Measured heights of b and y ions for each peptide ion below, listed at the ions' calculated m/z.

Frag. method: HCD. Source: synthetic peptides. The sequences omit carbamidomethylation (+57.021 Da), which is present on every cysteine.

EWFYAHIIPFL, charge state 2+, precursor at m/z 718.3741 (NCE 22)
```text
132.10, 10.1% <y1+>
279.17, 6.7% <y2+>
316.13, 5.8% <b2+>
376.22, 100.0% <y3+>
579.29, 7.4% <b9++>
947.44, 14.1% <b7+>
1060.53, 74.8% <b8+>
1120.62, 14.3% <y9+>
1304.65, 4.6% <b10+>
```

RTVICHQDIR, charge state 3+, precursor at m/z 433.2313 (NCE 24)
```text
175.12, 8.5% <y1+>
288.20, 69.1% <y2+>
334.68, 7.1% <y5++>
357.22, 6.8% <b3+>
384.20, 10.5% <b6++>
403.23, 12.3% <y3+>
448.23, 11.7% <b7++>
470.31, 14.6% <b4+>
505.75, 100.0% <b8++>
531.29, 22.9% <y4+>
571.29, 2.8% <y9++>
630.34, 19.9% <b5+>
668.35, 10.4% <y5+>
767.40, 8.6% <b6+>
```

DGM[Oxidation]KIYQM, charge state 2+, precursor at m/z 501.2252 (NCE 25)
```text
150.06, 100.0% <y1+>
173.06, 10.5% <b2+>
278.12, 31.5% <y2+>
320.09, 23.4% <b3+>
362.67, 10.4% <b6++>
426.70, 22.3% <b7++>
441.18, 13.5% <y3+>
443.71, 1.6% <y7++>
448.19, 19.5% <b4+>
561.27, 69.4% <b5+>
682.36, 22.0% <y5+>
724.33, 85.4% <b6+>
852.39, 53.0% <b7+>
```

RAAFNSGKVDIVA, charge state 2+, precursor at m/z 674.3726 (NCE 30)
```text
189.12, 8.7% <y2+>
228.15, 1.6% <b2+>
299.18, 3.9% <b3+>
416.72, 4.4% <b8++>
446.25, 5.6% <b4+>
466.26, 32.4% <b9++>
516.30, 4.4% <y5+>
523.77, 100.0% <b10++>
560.29, 10.4% <b5+>
580.31, 55.8% <b11++>
629.85, 36.2% <b12++>
647.33, 10.7% <b6+>
704.35, 16.2% <b7+>
832.44, 18.3% <b8+>
931.51, 14.1% <b9+>
1046.54, 12.8% <b10+>
1159.62, 2.5% <b11+>
```

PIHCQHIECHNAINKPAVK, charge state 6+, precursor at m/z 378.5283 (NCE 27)
```text
147.11, 42.7% <y1+>
174.61, 17.5% <b3++>
207.64, 50.6% <y4++>
211.14, 9.4% <b2+>
246.18, 21.5% <y2+>
258.46, 12.1% <b6+++>
317.22, 24.6% <y3+>
328.71, 25.1% <y6++>
348.20, 8.5% <b3+>
385.25, 22.3% <y7++>
387.18, 31.1% <b6++>
414.27, 100.0% <y4+>
420.77, 21.0% <y8++>
438.19, 22.1% <b10+++>
476.21, 66.0% <b11+++>
499.89, 63.0% <b12+++>
508.23, 10.0% <b4+>
508.24, 10.0% <b8++>
537.58, 5.2% <b13+++>
542.37, 15.0% <y5+>
588.26, 9.3% <b9++>
636.29, 7.2% <b5+>
656.41, 30.2% <y6+>
656.79, 9.8% <b10++>
749.33, 8.2% <b12++>
769.49, 8.1% <y7+>
```

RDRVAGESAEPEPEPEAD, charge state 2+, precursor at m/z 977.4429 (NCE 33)
```text
134.04, 1.4% <y1+>
205.08, 1.8% <y2+>
272.14, 26.7% <b2+>
334.12, 2.3% <y3+>
428.24, 3.8% <b3+>
431.18, 81.9% <y4+>
471.74, 1.6% <b9++>
527.30, 0.7% <b4+>
536.26, 19.0% <b10++>
560.22, 1.7% <y5+>
584.79, 5.4% <b11++>
598.34, 1.8% <b5+>
649.31, 56.2% <b12++>
655.36, 2.7% <b6+>
657.27, 41.3% <y6+>
697.84, 7.8% <b13++>
762.36, 100.0% <b14++>
784.41, 6.2% <b7+>
786.32, 1.5% <y7+>
810.88, 4.8% <b15++>
871.44, 1.0% <b8+>
875.41, 47.3% <b16++>
883.37, 26.6% <y8+>
910.92, 22.8% <b17++>
942.48, 7.4% <b9+>
1071.52, 25.9% <b10+>
1168.57, 1.4% <b11+>
1170.48, 1.4% <y11+>
1297.61, 16.6% <b12+>
1523.71, 3.9% <b14+>
1682.75, 6.2% <y16+>
```

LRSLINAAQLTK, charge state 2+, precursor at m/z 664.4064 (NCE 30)
```text
147.11, 35.6% <y1+>
248.16, 57.5% <y2+>
270.19, 7.4% <b2+>
361.24, 27.6% <y3+>
384.74, 22.8% <b7++>
420.26, 33.6% <b8++>
470.31, 8.7% <b4+>
484.29, 23.2% <b9++>
489.30, 9.1% <y4+>
540.83, 15.4% <b10++>
560.34, 7.1% <y5+>
583.39, 12.6% <b5+>
591.35, 17.6% <b11++>
607.86, 2.0% <y11++>
631.38, 5.9% <y6+>
697.44, 15.3% <b6+>
745.42, 10.8% <y7+>
768.47, 24.2% <b7+>
839.51, 55.8% <b8+>
858.50, 3.1% <y8+>
967.57, 100.0% <b9+>
1058.62, 13.9% <y10+>
1080.65, 51.2% <b10+>
1181.70, 29.0% <b11+>
```

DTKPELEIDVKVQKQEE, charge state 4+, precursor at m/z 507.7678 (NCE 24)
```text
148.06, 72.9% <y1+>
173.09, 4.9% <b3++>
217.08, 14.4% <b2+>
286.14, 3.5% <b5++>
342.68, 9.1% <b6++>
405.89, 18.9% <y10+++>
407.20, 10.3% <b7++>
444.74, 5.4% <y7++>
463.75, 5.7% <b8++>
486.60, 8.7% <y12+++>
494.28, 40.0% <y8++>
499.27, 19.5% <b13+++>
551.79, 81.4% <y9++>
571.27, 35.5% <b5+>
604.66, 19.2% <y15+++>
608.33, 100.0% <y10++>
661.32, 6.4% <y5+>
672.85, 44.3% <y11++>
684.36, 27.7% <b6+>
760.38, 6.1% <y6+>
813.40, 17.8% <b7+>
```

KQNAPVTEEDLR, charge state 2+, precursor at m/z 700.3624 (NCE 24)
```text
257.16, 7.9% <b2+>
288.20, 100.0% <y2+>
371.20, 3.1% <b3+>
403.23, 4.0% <y3+>
442.24, 22.7% <b4+>
479.75, 3.4% <y8++>
532.27, 2.9% <y4+>
636.31, 41.8% <y11++>
638.36, 2.5% <b6+>
762.36, 9.5% <y6+>
958.48, 72.7% <y8+>
1029.52, 14.3% <y9+>
1112.52, 68.0% <b10+>
1143.56, 33.1% <y10+>
1271.62, 18.0% <y11+>
```

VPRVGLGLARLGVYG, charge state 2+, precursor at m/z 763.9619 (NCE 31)
```text
197.13, 21.3% <b2+>
239.10, 86.7% <y2+>
353.23, 62.6% <b3+>
452.30, 21.1% <b4+>
510.33, 75.0% <b10++>
566.87, 24.9% <b11++>
595.38, 24.5% <b12++>
622.40, 19.8% <b6+>
644.91, 34.6% <b13++>
665.90, 92.8% <y13++>
714.43, 58.9% <y14++>
726.45, 65.7% <b14++>
863.55, 16.3% <b9+>
905.52, 49.2% <y9+>
1075.63, 65.9% <y11+>
1174.69, 100.0% <y12+>
```